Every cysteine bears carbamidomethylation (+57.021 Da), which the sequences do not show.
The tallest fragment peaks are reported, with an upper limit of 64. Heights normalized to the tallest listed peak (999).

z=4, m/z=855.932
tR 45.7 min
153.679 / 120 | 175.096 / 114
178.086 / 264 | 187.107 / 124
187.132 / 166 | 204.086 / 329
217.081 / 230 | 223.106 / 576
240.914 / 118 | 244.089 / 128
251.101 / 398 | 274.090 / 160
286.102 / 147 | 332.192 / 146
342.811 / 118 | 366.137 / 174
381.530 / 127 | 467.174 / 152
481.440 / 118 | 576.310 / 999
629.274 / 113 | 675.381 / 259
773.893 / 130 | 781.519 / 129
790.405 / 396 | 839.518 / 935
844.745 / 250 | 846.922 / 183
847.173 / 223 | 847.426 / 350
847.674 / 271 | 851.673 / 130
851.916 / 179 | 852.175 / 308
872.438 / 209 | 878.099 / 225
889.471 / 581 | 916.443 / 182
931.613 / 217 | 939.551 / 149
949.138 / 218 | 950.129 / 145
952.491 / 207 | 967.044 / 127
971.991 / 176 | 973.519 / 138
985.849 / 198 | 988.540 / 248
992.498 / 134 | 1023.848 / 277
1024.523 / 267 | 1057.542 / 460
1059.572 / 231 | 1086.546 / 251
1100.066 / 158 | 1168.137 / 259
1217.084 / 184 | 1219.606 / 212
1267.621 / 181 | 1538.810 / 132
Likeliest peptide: YSTDVSVDEVKALASLMTYKCAVVDVPFGGAK (high)
PTMs: only the fixed ones | Chemical formula: C152H242N36O49S2 | Matched intensity: 48% | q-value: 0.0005 | Measured neutral mass: 3419.699 Da | Order taken from the database: S6-A14, S15-K20, P27-F28, G29-K32
Assigned peaks:
- internal-VS, 187.107
- internal-TD, 217.081
- a2, 223.106
- b2, 251.101
- y4, 332.192
- b4, 467.174
- y6, 576.310
- y7, 675.381
- y8, 790.405
- b23^3, 844.745
- parent-17^4, 851.673
- y9-17, 872.438
- y9, 889.471
- b26^3, 949.138
- y27^3, 952.491
- y18^2, 971.991
- y10, 988.540
- y29^3, 1023.848
- y30^3, 1057.542
- y11, 1059.572
- y31^3, 1086.546
- b22^2, 1217.084
- y12, 1219.606

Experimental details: The proteins underwent trypsin digestion. The technique used to fragment the peptides was HCD.